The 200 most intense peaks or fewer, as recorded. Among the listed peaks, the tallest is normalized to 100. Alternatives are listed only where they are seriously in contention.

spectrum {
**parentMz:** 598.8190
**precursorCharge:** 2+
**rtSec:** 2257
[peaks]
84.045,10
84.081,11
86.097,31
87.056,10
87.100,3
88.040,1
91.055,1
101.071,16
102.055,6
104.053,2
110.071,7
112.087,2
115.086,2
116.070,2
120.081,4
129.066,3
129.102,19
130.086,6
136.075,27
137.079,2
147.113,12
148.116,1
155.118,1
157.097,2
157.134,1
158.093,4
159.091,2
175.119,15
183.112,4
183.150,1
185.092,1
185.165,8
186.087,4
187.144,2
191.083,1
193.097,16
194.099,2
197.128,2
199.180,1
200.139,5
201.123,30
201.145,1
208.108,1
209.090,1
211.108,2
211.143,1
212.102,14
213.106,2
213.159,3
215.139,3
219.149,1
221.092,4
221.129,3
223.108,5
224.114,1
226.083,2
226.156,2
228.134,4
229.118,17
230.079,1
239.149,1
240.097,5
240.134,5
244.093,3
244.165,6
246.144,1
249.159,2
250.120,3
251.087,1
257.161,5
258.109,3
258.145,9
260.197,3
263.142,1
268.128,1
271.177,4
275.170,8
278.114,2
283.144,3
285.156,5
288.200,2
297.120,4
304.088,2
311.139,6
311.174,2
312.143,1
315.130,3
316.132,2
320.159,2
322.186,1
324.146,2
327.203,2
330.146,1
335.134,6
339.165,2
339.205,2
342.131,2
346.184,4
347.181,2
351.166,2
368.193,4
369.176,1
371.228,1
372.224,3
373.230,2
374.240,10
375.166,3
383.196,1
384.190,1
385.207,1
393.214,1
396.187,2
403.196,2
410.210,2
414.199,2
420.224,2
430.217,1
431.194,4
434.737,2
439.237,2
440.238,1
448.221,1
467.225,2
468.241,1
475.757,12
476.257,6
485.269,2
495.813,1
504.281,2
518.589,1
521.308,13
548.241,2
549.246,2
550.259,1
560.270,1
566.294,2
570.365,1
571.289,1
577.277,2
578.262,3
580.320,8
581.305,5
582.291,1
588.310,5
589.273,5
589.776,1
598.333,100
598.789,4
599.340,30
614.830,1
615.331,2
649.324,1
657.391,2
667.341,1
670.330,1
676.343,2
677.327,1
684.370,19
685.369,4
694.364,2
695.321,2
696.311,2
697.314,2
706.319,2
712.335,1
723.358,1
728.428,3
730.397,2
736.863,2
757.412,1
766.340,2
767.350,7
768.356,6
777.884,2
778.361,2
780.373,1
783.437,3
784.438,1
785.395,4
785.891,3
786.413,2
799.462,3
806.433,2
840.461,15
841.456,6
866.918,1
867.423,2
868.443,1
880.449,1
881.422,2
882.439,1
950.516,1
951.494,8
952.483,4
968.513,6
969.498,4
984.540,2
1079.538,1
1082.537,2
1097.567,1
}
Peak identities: 147.113 y1 +K, 275.170 y2 +Q, 374.240 y3 +V, 521.308 y4 +F, 684.370 y5 +Y, 783.437 y6 +V, 840.461 y7 +G, 968.513 y8 +Q, 1097.567 y9 +E, 229.118 b2 +VE, 414.199 b4 +QG, 129.102 y1-H2O, 130.086 y1-NH3, 257.161 y2-H2O, 258.145 y2-NH3, 504.281 y4-NH3, 667.341 y5-NH3, 951.494 y8-NH3, 211.108 b2-H2O, 339.165 b3-H2O, 396.187 b4-H2O, 201.123 a2, 285.156 QGV internal, 297.120 EQG-H2O internal, 315.130 EQG internal, 320.159 GVY internal, 410.210 VYF internal, 448.221 QGVY internal, 467.225 GVYF internal, 84.045 E-H2O immonium, 84.081 K-NH3 immonium, 101.071 Q immonium, 102.055 E immonium, 120.081 F immonium, 136.075 Y immonium, 137.079 Y immonium+i, 148.116 y1+i, 316.132 EQG internal+i, 685.369 y5+i, 784.438 y6+i
ID: VEQGVYFVQK [confident]
Chemical formula: C56H85N13O16
Precursor mass error: -0.2 ppm
Intensity explained: 33%

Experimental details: Species sampled: Maribacter sp. MAR_2009_72. Recorded for this sample: strain: MAR_2009_72 (DSM 29384); material: cells; medium: HaHa_100V with 0.3 g/L casamino acids; treatment: galactose; dose: 2 g/L; time: harvest at OD600 0.25. Proteins were digested with trypsin. Acquired on Q Exactive HF with HCD.